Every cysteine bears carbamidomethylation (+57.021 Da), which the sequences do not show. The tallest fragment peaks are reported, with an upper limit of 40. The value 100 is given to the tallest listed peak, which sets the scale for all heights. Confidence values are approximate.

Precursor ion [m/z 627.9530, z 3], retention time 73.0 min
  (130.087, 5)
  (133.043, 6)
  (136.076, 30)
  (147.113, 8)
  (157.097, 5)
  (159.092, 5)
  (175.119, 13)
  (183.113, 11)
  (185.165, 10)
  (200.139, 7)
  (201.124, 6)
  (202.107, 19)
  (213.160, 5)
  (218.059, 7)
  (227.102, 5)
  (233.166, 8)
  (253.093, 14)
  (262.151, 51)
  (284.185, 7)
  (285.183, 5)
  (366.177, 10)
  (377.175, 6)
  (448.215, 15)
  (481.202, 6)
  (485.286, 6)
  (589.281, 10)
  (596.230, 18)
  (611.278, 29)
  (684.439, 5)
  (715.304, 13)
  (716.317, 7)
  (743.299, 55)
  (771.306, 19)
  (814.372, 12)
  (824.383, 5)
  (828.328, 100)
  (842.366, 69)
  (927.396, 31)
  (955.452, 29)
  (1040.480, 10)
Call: DHLDDFVLVGCYADSR
Match confidence: confident
Other possibilities: n/a
Molecular formula: C81H120N22O28S
Bonds covered: 14 of 15
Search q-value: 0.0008
Protein's organism: Ectocarpus siliculosus
Peptide ends: one end was not made by the enzyme
Interpreted peaks: 133.043 (C(cam) immonium), 136.076 (Y immonium), 157.097 (internal VG), 175.119 (y1), 185.165 (internal VL-CO), 213.160 (internal VL), 218.059 (internal GC), 253.093 (b2), 262.151 (y2), 366.177 (b3), 377.175 (y3), 448.215 (y4), 481.202 (b4), 596.230 (b5), 611.278 (y5), 715.304 (a6), 743.299 (b6), 771.306 (y6), 814.372 (a7), 828.328 (y7), 842.366 (b7), 927.396 (y8), 955.452 (b8), 1040.480 (y9)

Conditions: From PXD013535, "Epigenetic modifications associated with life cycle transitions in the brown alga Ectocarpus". Material from Ectocarpus siliculosus was analysed. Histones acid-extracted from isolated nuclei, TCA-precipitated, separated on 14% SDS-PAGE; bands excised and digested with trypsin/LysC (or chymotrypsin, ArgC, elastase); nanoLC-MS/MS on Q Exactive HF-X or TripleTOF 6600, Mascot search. Conditions of this sample: strain: Ec32; material: histones from isolated nuclei; extract: acid-extracted histones, SDS-PAGE gel band, protease digest. Digestion of the proteins employed trypsin. Mass spectrometer: Q Exactive HF-X. Fragmentation method: HCD.